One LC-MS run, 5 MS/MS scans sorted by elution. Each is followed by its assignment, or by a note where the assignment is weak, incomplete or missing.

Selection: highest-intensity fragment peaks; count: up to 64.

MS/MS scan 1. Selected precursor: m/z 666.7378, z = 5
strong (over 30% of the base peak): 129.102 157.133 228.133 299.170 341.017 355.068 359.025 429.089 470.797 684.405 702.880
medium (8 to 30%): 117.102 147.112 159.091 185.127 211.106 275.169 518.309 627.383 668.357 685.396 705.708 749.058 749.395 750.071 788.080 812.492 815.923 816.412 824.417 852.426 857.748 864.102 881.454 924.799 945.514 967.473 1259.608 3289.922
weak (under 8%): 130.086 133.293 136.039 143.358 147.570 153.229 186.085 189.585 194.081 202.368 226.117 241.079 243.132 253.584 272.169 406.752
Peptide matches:
1. VQALEEANNDLENKIQDWYDKKGPAAIQK picked at isotope +1: 85%
2. none of these: 15%
Calculated mass: 3327.6735 Da
Bond coverage: 12 of 28
Order not fixed by the main ion series: V1-Q2, L4-D10, L11-E12, N13-I15, Q16-D17, W18-D20, P24-I27
Peak assignments:
147.112,y1
275.169,y2
627.383,y6
684.405,y7
812.492,y8
406.752,y8²⁺
470.797,y9²⁺
702.880,y12²⁺
824.417,y14²⁺
668.357,y17³⁺
749.058,y19³⁺
228.133,b2
299.170,b3
129.102,y1-H2O
130.086,y1-NH3
211.106,b2-NH3
226.117,internal-GPA
159.091,immonium W
749.395,y19³⁺ iso1

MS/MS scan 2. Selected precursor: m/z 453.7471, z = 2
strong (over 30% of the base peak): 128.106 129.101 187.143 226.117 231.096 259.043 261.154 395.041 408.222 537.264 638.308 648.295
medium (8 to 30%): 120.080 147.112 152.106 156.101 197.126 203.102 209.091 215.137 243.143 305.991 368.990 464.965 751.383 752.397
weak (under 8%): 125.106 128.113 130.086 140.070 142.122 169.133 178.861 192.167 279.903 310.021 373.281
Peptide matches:
1. (ac)-LLTEFNK: 99%
Calculated mass: 905.4858 Da
Mass error: -6.8 ppm
Bond coverage: 6 of 6
Order not fixed by the main ion series: none
Peak assignments:
147.112,y1
261.154,y2
408.222,y3
537.264,y4
638.308,y5
156.101,b1
129.101,y1-H2O
130.086,y1-NH3
243.143,y2-H2O
128.106,a1
187.143,internal-LT-CO
197.126,internal-LT-H2O
203.102,internal-TE-CO
215.137,internal-LT
231.096,internal-TE
120.080,immonium F

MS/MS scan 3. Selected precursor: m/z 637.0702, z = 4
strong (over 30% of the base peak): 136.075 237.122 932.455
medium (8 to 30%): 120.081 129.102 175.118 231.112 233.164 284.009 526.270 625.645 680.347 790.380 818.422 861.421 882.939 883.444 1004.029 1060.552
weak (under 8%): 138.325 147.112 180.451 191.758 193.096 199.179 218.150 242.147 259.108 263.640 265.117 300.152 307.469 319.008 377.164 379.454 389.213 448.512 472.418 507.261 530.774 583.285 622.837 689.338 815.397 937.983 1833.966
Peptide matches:
1. (carb)-VLHFDQVTENTTGKAATYHVDR: 90%
Calculated mass: 2544.2357 Da
Mass error: +6.3 ppm
Bond coverage: 8 of 21
Order not fixed by the main ion series: V1-G13, V20-D21
Peak assignments:
175.118,y1
389.213,y3
526.270,y4
263.640,y4²⁺
689.338,y5
790.380,y6
861.421,y7
932.455,y8
1060.552,y9
530.774,y9²⁺
120.081,immonium F
136.075,immonium Y

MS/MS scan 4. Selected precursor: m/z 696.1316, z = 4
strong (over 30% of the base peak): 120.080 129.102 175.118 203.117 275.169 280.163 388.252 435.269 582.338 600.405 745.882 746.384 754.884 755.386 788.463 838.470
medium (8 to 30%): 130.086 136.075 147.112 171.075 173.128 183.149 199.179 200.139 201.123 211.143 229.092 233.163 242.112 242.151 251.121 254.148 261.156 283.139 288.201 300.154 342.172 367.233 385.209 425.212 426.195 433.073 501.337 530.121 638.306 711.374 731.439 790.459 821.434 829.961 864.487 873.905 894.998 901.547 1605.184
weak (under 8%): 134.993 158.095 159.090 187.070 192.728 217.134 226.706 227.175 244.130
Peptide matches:
1. KSKENNIFYSPISITSALGMVLLGAK: 90%
Calculated mass: 2780.5146 Da
Mass error: -6.2 ppm
Bond coverage: 10 of 25
Order not fixed by the main ion series: K1-I12, I14-A17, G24-A25
Peak assignments:
147.112,y1
275.169,y3
388.252,y4
501.337,y5
600.405,y6
731.439,y7
788.463,y8
901.547,y9
711.374,b12²⁺
754.884,b13²⁺
129.102,y1-H2O
130.086,y1-NH3
200.139,y2-H2O
201.123,y2-NH3
342.172,b6-H2O²⁺
745.882,b13-H2O²⁺
120.080,immonium F
136.075,immonium Y
746.384,b13-H2O²⁺ iso1
755.386,b13²⁺ iso1

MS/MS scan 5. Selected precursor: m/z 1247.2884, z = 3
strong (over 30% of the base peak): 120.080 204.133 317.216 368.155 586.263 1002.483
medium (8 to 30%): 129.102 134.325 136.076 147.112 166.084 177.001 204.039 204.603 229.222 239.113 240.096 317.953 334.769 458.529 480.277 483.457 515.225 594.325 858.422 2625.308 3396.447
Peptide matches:
1. QQQFAFLFGVDEQLLSALVM(ox)GATGAVGSTYNYLGK: 60%
2. none of these: 40%
Peak assignments:
147.112,y1
204.133,y2
317.216,y3
480.277,y4
594.325,y5
858.422,y7
1002.483,y9
129.102,y1-H2O
239.113,b2-H2O
240.096,b2-NH3
368.155,b3-NH3
515.225,b4-NH3
586.263,b5-NH3
120.080,immonium F
136.076,immonium Y

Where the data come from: The sample was obtained from Homo sapiens. Proteolysis: trypsin. Tandem mass spectra were obtained by HCD.